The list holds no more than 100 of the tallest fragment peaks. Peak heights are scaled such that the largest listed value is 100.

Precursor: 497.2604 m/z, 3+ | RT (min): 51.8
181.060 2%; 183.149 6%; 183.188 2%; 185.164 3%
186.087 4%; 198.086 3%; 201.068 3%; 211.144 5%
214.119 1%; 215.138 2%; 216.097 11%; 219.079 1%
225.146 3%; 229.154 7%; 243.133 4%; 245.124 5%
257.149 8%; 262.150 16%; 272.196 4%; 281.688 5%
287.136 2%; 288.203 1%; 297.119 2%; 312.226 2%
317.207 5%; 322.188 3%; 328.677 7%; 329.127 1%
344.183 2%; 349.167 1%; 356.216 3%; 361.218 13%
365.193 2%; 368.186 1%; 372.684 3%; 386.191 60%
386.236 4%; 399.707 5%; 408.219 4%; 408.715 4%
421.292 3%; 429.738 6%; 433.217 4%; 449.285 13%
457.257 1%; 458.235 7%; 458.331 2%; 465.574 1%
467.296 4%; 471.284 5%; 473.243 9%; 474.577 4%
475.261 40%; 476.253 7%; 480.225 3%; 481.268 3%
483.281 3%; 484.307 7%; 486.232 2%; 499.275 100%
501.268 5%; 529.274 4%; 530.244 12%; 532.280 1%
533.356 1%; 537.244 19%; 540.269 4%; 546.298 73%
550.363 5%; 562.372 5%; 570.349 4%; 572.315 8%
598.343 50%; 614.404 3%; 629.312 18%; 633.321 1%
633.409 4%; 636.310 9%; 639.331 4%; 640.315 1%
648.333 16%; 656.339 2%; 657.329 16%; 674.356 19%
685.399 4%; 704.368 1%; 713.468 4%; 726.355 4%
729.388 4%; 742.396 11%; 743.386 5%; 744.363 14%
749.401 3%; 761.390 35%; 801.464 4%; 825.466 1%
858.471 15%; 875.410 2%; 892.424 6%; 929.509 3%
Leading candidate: [Carbamyl]-DVKLVMSQANVSR
Certainty: 0.90
Close rivals: none
Modifications: carbamylation on the N-terminus; Error: -8.4 ppm; Protein match: Nascent polypeptide-associated complex subunit alpha-2 (NACA2, Q9H009); Observed mass: 1488.759 Da; Residues whose order the peaks leave open: D1-V5, S12-R13
Fragment assignments:
ion	m/z
y2-NH3	245.12
y2	262.15
int SQA	287.14
y6-H2O++	328.68
y3	361.22
y7-NH3++	372.68
b7-H2O++	399.71
b7++	408.72
y4-NH3	458.24
y4	475.26
y5-NH3	529.27
y5	546.30
y6-H2O	656.34
y6-NH3	657.33
y6	674.36
b6	729.39
y7-NH3	744.36
y7	761.39
y8	892.42

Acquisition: Species sampled: Homo sapiens. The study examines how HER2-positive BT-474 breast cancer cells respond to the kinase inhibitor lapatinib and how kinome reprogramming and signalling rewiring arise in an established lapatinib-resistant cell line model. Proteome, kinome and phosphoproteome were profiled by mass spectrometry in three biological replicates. Sample conditions: strain: BT-474; material: cultured breast cancer cells; extract: full proteome, hydrophilic strong anion exchange fractionation; fraction: 8. Proteins were cut into peptides with trypsin. How were the ions fragmented? By HCD.